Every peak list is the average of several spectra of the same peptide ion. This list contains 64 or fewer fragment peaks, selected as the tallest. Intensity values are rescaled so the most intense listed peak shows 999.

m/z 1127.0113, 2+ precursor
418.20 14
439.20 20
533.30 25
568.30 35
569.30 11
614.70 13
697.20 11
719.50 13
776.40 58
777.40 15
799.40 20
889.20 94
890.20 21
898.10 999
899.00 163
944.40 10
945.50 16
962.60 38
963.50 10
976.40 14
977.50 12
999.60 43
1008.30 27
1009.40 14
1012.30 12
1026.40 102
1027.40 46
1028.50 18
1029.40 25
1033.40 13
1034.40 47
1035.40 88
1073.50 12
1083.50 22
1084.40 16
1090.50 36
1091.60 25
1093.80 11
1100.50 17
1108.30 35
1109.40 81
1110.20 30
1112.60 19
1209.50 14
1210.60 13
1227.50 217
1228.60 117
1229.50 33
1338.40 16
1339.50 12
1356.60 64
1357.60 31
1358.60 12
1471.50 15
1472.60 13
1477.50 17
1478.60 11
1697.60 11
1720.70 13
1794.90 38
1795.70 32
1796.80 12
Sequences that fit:
1. ETVEPPEDEPPGSLGSVDENR (almost certain)
Modifications: none
Calculated monoisotopic mass: 2252.0081 Da
Backbone bonds with an ion: 6 of 20
Protein match: Nestin (Nes, P21263)
Organism: Rattus norvegicus
Residues whose order the peaks leave open: E1-V3, P5-D8, P10-L14, G15-V17, D18-R21
Matched peaks:
533.30 y4
776.40 y7
777.40 y7 13C
889.20 y8 or y17-H2O++
898.10 y17++
962.60 y18++
1008.30 b9-H2O
1009.40 b9-H2O 13C
1026.40 b9
1027.40 b9 13C
1227.50 y12
1228.60 y12 13C
1356.60 y13
1357.60 y13 13C
1794.90 y17

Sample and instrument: The material is from Rattus norvegicus. The experiment used CID for fragmentation. Fragments were measured at unit resolution, so match them within 0.5 m/z.